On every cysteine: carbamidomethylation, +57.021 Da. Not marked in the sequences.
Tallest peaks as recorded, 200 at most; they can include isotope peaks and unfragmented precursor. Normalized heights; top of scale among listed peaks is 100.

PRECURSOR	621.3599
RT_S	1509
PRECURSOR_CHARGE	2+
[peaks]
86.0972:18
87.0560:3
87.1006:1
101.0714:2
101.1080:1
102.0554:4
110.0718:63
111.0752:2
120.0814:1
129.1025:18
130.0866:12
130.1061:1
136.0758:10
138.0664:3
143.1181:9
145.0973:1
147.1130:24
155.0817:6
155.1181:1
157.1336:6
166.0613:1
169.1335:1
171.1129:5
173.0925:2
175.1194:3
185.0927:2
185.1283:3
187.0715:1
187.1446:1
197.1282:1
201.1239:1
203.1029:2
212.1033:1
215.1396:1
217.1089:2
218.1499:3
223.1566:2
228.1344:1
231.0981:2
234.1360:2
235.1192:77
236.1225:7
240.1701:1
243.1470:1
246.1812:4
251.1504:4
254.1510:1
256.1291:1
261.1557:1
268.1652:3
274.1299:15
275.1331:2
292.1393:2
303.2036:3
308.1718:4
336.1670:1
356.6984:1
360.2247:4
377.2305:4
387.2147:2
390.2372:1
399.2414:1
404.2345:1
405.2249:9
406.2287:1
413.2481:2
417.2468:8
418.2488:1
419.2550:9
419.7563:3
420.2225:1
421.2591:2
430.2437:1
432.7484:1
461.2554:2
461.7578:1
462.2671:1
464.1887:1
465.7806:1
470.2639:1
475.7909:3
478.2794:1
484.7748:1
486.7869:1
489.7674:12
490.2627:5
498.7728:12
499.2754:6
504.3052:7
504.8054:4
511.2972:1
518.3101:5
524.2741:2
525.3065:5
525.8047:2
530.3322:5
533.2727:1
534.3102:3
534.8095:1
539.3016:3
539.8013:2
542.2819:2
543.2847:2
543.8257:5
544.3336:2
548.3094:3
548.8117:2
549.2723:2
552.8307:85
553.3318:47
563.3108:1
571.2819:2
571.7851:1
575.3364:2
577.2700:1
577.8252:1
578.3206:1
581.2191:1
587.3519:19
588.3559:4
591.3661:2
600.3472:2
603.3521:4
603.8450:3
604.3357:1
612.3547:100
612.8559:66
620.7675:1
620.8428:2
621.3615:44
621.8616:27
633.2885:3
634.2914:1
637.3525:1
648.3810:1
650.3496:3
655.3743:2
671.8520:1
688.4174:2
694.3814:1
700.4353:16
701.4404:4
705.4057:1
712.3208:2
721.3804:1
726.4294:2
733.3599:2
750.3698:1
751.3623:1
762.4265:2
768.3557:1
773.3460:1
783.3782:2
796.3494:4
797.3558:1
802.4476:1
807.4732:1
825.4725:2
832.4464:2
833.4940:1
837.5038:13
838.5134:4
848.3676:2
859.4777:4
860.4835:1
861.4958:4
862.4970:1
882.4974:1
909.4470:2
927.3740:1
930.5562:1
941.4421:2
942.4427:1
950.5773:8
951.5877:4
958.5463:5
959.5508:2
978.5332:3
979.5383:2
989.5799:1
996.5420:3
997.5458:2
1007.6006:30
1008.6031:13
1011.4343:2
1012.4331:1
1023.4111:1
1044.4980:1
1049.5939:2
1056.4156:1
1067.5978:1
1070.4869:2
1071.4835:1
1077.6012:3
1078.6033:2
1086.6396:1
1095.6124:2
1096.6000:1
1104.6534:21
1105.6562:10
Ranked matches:
1. HPGLHLGLGGGVK (prob. 0.99)
Mods: none; Molecular formula: C56H92N18O14; Precursor mass error: +1.0 ppm; Stretches of unproven order: none
Marked peaks:
- L/I immonium, 86.0972
- L/I immonium M+1, 87.1006
- K immonium, 101.1080
- H immonium, 110.0718
- H immonium M+1, 111.0752
- y1-H2O, 129.1025
- y1-NH3, 130.0866
- y1-H2O M+1, 130.1061
- GL-CO internal, 143.1181
- y1, 147.1130
- PG internal, 155.0817
- GL internal, 171.1129
- b2-H2O, 217.1089
- LH-CO internal, 223.1566
- GLG internal, 228.1344
- b2, 235.1192
- b2 M+1, 236.1225
- y2, 246.1812
- LH internal, 251.1504
- PGL internal, 268.1652
- b3-H2O, 274.1299
- b3-H2O M+1, 275.1331
- b3, 292.1393
- y3, 303.2036
- GLH internal, 308.1718
- b7^2+, 356.6984
- y4, 360.2247
- a4, 377.2305
- b4-H2O, 387.2147
- b8-H2O^2+, 404.2345
- b4, 405.2249
- b4 M+1, 406.2287
- y5, 417.2468
- y5 M+1, 418.2488
- y9^2+, 419.2550
- y9^2+ M+1, 419.7563
- GLHL internal, 421.2591
- b9-H2O^2+, 432.7484
- b10-H2O^2+, 461.2554
- b10-H2O^2+ M+1, 461.7578
- b10-H2O^2+ M+2, 462.2671
- b10^2+, 470.2639
- y10^2+, 475.7909
- b11-H2O^2+, 489.7674
- b11-H2O^2+ M+1, 490.2627
- b11^2+, 498.7728
- b11^2+ M+1, 499.2754
- y11^2+, 504.3052
- y11^2+ M+1, 504.8054
- PGLHL internal, 518.3101
- b5-H2O, 524.2741
- y6, 530.3322
- b12-H2O^2+, 539.3016
- b12-H2O^2+ M+1, 539.8013
- b5, 542.2819
- b12^2+, 548.3094
- b12^2+ M+1, 548.8117
- y12^2+, 552.8307
- y12^2+ M+1, 553.3318
- PGLHLG internal, 575.3364
- y7, 587.3519
- y7 M+1, 588.3559
- precursor-H2O^2+, 612.3547
- precursor-H2O^2+ M+1, 612.8559
- precursor^2+, 621.3615
- precursor^2+ M+1, 621.8616
- b6-H2O, 637.3525
- b6, 655.3743
- b7-H2O, 694.3814
- y8, 700.4353
- y8 M+1, 701.4404
- b8-H2O, 807.4732
- b8, 825.4725
- y9, 837.5038
- y9 M+1, 838.5134
- b9, 882.4974
- y10, 950.5773
- y10 M+1, 951.5877
- b11-H2O, 978.5332
- b11-H2O M+1, 979.5383
- b11, 996.5420
- b11 M+1, 997.5458
- y11, 1007.6006
- y11 M+1, 1008.6031
- a12, 1067.5978
- b12-H2O, 1077.6012
- b12-H2O M+1, 1078.6033
- b12, 1095.6124
- b12 M+1, 1096.6000
- y12, 1104.6534
- y12 M+1, 1105.6562

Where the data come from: Sample origin: Photorhabdus laumondii. Peptides were produced with trypsin as the protease. The peptides were measured on Q Exactive.